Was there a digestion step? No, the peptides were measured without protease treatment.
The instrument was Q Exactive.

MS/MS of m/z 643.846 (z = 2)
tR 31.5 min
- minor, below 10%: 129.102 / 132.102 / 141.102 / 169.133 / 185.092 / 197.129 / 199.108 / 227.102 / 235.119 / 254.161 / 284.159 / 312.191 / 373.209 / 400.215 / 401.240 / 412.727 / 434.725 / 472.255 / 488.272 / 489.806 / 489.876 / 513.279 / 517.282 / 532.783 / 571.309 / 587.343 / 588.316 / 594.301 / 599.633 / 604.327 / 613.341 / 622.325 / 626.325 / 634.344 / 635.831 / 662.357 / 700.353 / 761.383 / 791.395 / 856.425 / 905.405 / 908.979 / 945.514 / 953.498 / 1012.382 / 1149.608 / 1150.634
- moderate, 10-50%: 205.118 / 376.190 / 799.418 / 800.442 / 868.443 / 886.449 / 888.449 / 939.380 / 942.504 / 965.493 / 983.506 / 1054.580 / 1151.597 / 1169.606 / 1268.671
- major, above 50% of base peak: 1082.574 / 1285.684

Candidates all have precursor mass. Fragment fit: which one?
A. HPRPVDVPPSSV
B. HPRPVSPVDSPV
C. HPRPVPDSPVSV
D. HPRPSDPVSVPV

Selected: C, HPRPVPDSPVSV. For the b and y ions, the match counts are 9 for A, 7 for B, 12 for C and 7 for D.

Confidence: high
Ions assigned: y2 205.12, y4 401.24, y7 700.35, b2 235.12, b4 488.27, b5 587.34, b7 799.42, b7^2 400.22, b8 886.45, b9 983.51, b10 1082.57, b11 1169.61, b3-H2O 373.21, b8-H2O 868.44, b8-H2O^2 434.73, b9-H2O 965.49, b10-H2O^2 532.78, b11-H2O 1151.60, a10 1054.58, internal PV-CO 169.13, internal SP 185.09, internal PV 197.13, internal PR 254.16, internal SPV 284.16, internal PRPVPD 662.36